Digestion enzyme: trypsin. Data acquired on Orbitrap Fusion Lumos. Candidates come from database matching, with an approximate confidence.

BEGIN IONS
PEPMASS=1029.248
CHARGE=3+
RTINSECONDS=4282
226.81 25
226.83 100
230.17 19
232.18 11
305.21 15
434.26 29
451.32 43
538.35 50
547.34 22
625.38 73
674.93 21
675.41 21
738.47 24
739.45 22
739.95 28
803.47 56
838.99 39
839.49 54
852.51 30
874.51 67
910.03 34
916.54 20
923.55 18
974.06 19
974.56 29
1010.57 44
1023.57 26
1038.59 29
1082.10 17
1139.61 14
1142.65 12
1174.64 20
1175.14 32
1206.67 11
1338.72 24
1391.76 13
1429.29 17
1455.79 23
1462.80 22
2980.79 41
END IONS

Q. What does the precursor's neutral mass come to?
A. 3084.722 Da, where the mass equals 3 times (m/z − 1.00728).

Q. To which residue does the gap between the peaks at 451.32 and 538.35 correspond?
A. Gap 87.03: serine (S), residue mass 87.03.

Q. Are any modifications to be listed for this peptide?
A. Yes, report a TMTpro tag on the N-terminus, a TMTpro tag on K6 and a TMTpro tag on K20.

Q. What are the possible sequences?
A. [TMTpro]-ELQQLK[TMTpro]EQAAAQESANLSSK[TMTpro] (prob. 99%)

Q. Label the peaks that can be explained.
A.
305.21,whole tag
434.26,b1
451.32,y1
538.35,y2
547.34,b2
625.38,y3
674.93,b6^2+
738.47,y4
739.45,b7^2+
838.99,b9^2+
839.49,b9^2+ 13C
852.51,y5
874.51,b10^2+
910.03,b11^2+
916.54,b5
923.55,y6
974.06,b12^2+
974.56,b12^2+ 13C
1010.57,y7
1023.57,parent-NH3^3+
1038.59,b13^2+
1082.10,b14^2+
1139.61,y8
1174.64,b16^2+
1175.14,b16^2+ 13C
1338.72,y10
1391.76,y11-H2O

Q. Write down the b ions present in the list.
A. b1, b2, b5, b6, b7, b9, b10, b11, b12, b13, b14 and b16.